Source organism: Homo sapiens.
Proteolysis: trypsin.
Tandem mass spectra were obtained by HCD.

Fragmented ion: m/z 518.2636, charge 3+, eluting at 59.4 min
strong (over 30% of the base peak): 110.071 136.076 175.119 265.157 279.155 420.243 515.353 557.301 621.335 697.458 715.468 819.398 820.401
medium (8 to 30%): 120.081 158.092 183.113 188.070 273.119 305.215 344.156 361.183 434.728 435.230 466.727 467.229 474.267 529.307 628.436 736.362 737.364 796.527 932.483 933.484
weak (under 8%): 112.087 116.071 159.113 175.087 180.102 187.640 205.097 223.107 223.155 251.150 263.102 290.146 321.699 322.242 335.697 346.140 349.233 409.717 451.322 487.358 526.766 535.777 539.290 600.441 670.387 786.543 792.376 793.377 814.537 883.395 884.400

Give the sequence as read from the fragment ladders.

Precursor neutral mass is 1551.769 Da (m/z 518.2636, charge state 3+).

Reading from the C-terminal end, the y series starts at water plus a proton (19.018):
y1 175.119: +156.101 = R
y2 290.146: +115.027 = D
y3 361.183: +71.037 = A
y4 474.267: +113.084 = L/I
y5 621.335: +147.068 = F
y6 736.362: +115.027 = D
y7 883.395: +147.033 = M(+15.99)
Whole peptide (MH+) minus the last y ion: 669.38 = unidentified residues

b series read N-terminus first; origin at a proton (1.007):
b1 420.243: +419.236 = D with the terminal +304.21
b2 557.301: +137.058 = H
b3 670.387: +113.086 = L/I

Match = [+304.2071]-DHLM[+15.9949]DFLADR, mass (calc.) = 1551.768 Da. Note that the steps do not separate L from I.

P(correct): 0.99
Explained peaks:
110.071 imm H
112.087 imm R-NH3
120.081 imm F
158.092 y1-NH3
175.119 y1
223.155 internal HL-CO
251.150 internal HL
263.102 internal DF
273.119 y2-NH3
279.155 b2++
290.146 y2
305.215 whole tag
335.697 b3++
344.156 y3-NH3
361.183 y3
420.243 b1
466.727 b5++
474.267 y4
529.307 a2
539.290 b2-H2O
557.301 b2
621.335 y5
670.387 b3
736.362 y6
819.398 y7-CH4SO
883.395 y7
932.483 y8-CH4SO